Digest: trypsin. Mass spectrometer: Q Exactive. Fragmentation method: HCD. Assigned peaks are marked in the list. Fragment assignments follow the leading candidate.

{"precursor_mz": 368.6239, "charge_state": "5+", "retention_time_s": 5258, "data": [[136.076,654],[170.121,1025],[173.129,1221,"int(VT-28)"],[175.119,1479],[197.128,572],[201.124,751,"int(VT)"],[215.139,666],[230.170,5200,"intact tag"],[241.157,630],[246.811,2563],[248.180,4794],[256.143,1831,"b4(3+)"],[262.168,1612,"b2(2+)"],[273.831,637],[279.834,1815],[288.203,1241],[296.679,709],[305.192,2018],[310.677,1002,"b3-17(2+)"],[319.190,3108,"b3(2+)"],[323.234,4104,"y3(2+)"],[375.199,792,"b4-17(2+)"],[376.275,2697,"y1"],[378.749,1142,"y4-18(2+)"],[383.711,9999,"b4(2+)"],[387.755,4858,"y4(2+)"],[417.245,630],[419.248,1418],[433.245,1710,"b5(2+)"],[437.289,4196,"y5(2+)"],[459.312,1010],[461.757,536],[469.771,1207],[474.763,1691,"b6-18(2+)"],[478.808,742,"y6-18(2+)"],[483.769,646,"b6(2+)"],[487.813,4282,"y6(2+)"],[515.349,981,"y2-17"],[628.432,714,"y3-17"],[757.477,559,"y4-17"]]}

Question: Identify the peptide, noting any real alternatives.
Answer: (tmt)-HRNEVTVELRK(tmt), 0.99